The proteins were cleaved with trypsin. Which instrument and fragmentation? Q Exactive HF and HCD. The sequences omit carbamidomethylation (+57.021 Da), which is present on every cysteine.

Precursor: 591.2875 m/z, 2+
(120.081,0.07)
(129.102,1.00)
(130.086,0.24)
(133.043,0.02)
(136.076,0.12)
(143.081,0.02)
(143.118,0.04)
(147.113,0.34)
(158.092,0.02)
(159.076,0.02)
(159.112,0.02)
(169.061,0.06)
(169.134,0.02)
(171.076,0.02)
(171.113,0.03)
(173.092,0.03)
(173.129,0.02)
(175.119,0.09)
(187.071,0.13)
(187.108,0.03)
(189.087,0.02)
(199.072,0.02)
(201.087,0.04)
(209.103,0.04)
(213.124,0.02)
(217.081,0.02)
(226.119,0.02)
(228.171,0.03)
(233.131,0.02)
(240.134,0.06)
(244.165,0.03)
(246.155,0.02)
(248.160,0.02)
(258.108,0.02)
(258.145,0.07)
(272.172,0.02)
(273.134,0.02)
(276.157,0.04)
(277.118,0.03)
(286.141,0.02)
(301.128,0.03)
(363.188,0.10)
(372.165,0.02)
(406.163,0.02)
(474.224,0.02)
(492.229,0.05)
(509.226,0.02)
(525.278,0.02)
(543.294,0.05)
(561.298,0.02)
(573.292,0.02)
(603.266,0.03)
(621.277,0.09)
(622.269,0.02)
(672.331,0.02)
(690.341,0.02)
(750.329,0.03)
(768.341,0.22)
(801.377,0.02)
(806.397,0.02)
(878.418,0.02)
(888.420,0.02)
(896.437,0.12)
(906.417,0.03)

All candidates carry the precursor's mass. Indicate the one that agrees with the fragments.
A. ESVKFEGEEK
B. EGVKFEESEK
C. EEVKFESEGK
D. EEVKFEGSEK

Answer: B
How many b and y ions match? 4 for A, 12 for B, 1 for C and 4 for D.

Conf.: 0.99
Ion assignments: y1-H2O = 129.10 | y1 = 147.11 | y1-NH3 = 130.09 | y6 = 768.34 | b2 = 187.07 | y7 = 896.44 | y3 = 363.19 | y5 = 621.28 | a3 = 258.15 | Imm-F = 120.08 | b2-H2O = 169.06 | b5-H2O = 543.29 | y4 = 492.23 | y2 = 276.16 | int VK = 228.17 | y6-H2O = 750.33 | y5-H2O = 603.27 | int FE = 277.12 | b8 = 906.42 | b7-H2O = 801.38 | b8-H2O = 888.42 | int FEE = 406.16 | b5 = 561.30 | b3 = 286.14 | int ES-CO = 189.09 | a2 = 159.08 | y4-H2O = 474.22 | b6-H2O = 672.33 | y7-H2O = 878.42 | b6 = 690.34 | int ES = 217.08 | b9-H2O^2+ = 509.23 | int ES-H2O = 199.07